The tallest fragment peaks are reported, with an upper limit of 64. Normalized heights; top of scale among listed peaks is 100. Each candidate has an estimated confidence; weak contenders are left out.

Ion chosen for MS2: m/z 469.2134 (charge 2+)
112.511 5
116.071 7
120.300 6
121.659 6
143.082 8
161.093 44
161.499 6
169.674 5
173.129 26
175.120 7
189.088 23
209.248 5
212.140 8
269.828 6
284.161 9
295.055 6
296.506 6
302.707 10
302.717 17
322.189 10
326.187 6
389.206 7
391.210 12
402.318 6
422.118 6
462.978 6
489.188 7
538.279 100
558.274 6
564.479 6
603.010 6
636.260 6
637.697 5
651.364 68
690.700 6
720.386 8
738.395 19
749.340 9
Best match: TSLFS(+79.97)FR, probability 0.65; TSIFS(+79.97)FR, probability 0.35
Leucine and isoleucine cannot be told apart here.
Observed mass: 936.412 Da
Marked peaks, taking the likeliest candidate: {"175.120": "y1+", "322.189": "y2+", "489.188": "y3+", "636.260": "y4+", "749.340": "y5+", "189.088": "b2+", "391.210": "y3-H3PO4+", "538.279": "y4-H3PO4+", "651.364": "y5-H3PO4+", "326.187": "y5-H3PO4++", "738.395": "y6-H3PO4+", "284.161": "b3-H2O+", "161.093": "a2+"}

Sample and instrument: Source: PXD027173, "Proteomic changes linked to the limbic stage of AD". The sample was sourced from Homo sapiens. The digesting enzyme was trypsin. Spectra were recorded on Q Exactive HF using HCD fragmentation.